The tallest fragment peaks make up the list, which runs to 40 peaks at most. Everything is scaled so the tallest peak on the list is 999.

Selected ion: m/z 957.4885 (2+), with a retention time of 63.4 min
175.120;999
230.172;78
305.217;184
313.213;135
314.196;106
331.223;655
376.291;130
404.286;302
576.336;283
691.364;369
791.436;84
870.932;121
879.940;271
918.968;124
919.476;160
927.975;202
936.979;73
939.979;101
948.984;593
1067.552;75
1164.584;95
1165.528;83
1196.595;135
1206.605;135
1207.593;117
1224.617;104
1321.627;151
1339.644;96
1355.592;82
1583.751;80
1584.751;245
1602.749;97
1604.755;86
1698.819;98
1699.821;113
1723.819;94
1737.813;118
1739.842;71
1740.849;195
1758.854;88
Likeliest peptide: [TMTpro]-VGDDVEFEVSSDRR
Confidence in the match: 90%
Mods: a TMTpro tag on the N-terminus | Formula: C74[13C]7H129N21[15N]2O30 | Bonds covered: 6 of 13 | Measured neutral mass: 1912.962 Da | Residues whose order the peaks leave open: G2-D3, V5-E6, F7-D12
Explained peaks:
175.120;999 y1
230.172;78 ?
305.217;184 intact tag
313.213;135 y2-H2O
314.196;106 y2-NH3
331.223;655 y2
376.291;130 a1
404.286;302 b1
576.336;283 b3
691.364;369 b4
791.436;84 ?
870.932;121 ?
879.940;271 ?
918.968;124 ?
919.476;160 b6
927.975;202 ?
936.979;73 ?
939.979;101 ?
948.984;593 ?
1067.552;75 ?
1164.584;95 ?
1165.528;83 ?
1196.595;135 ?
1206.605;135 ?
1207.593;117 ?
1224.617;104 ?
1321.627;151 ?
1339.644;96 ?
1355.592;82 ?
1583.751;80 b12
1584.751;245 ?
1602.749;97 ?
1604.755;86 ?
1698.819;98 ?
1699.821;113 ?
1723.819;94 ?
1737.813;118 ?
1739.842;71 b13
1740.849;195 ?
1758.854;88 ?

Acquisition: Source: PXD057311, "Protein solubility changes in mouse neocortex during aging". Species sampled: Mus musculus. Recorded for this sample: run type: fraction series; material: neocortex; fraction: basic pH fraction 30. Digestion protease: trypsin. The spectra come from Orbitrap Exploris 480, and fragmentation was by HCD.